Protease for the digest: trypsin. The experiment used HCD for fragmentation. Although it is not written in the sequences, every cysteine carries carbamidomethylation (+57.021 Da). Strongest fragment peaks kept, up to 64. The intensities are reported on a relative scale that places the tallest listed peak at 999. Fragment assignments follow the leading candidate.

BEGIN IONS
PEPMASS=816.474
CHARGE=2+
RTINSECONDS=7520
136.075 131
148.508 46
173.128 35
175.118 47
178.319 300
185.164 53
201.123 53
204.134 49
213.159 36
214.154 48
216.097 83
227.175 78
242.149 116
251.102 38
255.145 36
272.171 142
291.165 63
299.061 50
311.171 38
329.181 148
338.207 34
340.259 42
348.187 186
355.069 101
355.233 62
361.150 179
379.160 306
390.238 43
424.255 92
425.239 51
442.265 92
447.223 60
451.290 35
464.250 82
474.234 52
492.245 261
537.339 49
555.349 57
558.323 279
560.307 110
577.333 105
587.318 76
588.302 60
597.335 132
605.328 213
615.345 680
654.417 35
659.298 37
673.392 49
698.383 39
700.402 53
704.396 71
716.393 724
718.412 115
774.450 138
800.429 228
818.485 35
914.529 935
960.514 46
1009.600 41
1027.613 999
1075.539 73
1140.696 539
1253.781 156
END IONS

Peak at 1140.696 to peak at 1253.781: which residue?
Observed difference: 113.085. Matching residue: leucine or isoleucine (L/I). Residue mass: 113.084.

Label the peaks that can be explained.
1027.613: y(11)
914.529: y(10)
716.393: y(8)
615.345: y(7)
1140.696: y(12)
379.160: b(3)
558.323: y(6)
492.245: b(4)
605.328: b(5)
348.187: y(4)
361.150: b(3)-18
1253.781: y(13)
329.181: internal-SQL
597.335: y(7)-18
136.075: Imm-Y
242.149: internal-QL
718.412: b(6)
577.333: a(5)
442.265: internal-SQLL
216.097: internal-SQ
464.250: a(4)
227.175: internal-LL
587.318: b(5)-18
291.165: y(3)
355.233: internal-QLL
588.302: b(5)-17
185.164: internal-LV-28
201.123: internal-VT
700.402: b(6)-18
474.234: b(4)-18
204.134: y(2)
214.154: internal-QL-28
340.259: internal-LLL
1009.600: y(11)-18
698.383: y(8)-18
311.171: internal-SQL-18
251.102: b(2)
213.159: internal-LV
173.128: internal-VT-28

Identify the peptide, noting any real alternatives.
YSQLLLVVTGPLGSGK
Probability: 99%

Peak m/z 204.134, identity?
m/z 204.134 is due to y(2), that is, the last 2 residues (GK), charge 1+.

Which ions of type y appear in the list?
y2, y3, y4, y6, y7, y8, y10, y11, y12 and y13.